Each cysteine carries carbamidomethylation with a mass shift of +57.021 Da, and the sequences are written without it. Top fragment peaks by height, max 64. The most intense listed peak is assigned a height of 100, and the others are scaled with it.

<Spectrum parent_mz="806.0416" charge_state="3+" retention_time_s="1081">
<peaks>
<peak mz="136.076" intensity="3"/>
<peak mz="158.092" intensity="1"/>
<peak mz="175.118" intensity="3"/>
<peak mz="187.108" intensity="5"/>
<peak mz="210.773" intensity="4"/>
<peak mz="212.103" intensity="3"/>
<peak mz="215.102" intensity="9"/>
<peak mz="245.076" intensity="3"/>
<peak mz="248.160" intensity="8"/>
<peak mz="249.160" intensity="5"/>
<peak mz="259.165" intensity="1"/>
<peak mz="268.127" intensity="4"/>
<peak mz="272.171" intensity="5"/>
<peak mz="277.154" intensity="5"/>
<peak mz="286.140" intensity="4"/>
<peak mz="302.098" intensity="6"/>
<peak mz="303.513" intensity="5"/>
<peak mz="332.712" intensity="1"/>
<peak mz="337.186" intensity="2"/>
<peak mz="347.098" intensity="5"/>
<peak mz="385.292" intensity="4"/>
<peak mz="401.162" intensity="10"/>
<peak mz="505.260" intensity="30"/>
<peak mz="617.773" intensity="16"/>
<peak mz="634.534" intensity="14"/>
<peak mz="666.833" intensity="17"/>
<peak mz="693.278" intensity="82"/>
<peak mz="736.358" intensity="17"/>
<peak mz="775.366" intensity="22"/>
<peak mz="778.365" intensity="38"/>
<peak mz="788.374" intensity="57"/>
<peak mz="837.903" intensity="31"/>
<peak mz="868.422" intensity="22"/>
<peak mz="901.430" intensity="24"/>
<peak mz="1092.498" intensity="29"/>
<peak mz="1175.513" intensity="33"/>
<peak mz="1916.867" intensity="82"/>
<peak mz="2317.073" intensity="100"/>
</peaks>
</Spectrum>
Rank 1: VDEGVDQLEERTEQPADGAETK 0.90
PTMs: none
Formula: C98H158N28O43
Calculated mass: 2415.1038 Da
Precursor error: -0.3 ppm
Species: Chlamydomonas reinhardtii
Assignments: y2+ = 248.160 | y5+ = 505.260 | y8+ = 788.374 | y16++ = 901.430 | y17+ = 1916.867 | b2+ = 215.102 | b4+ = 401.162 | y20-H2O++ = 1092.498 | a2+ = 187.108 | DE internal = 245.076 | EGV-H2O internal = 268.127 | EGV internal = 286.140 | DEG internal = 302.098

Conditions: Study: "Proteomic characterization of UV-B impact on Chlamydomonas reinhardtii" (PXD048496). Sample organism: Chlamydomonas reinhardtii. Experimental condition: material: cells, membrane-enriched pellet; treatment: UV-B; time: 16 h; medium: High Salt Medium. Digest: trypsin. Run on Q Exactive HF.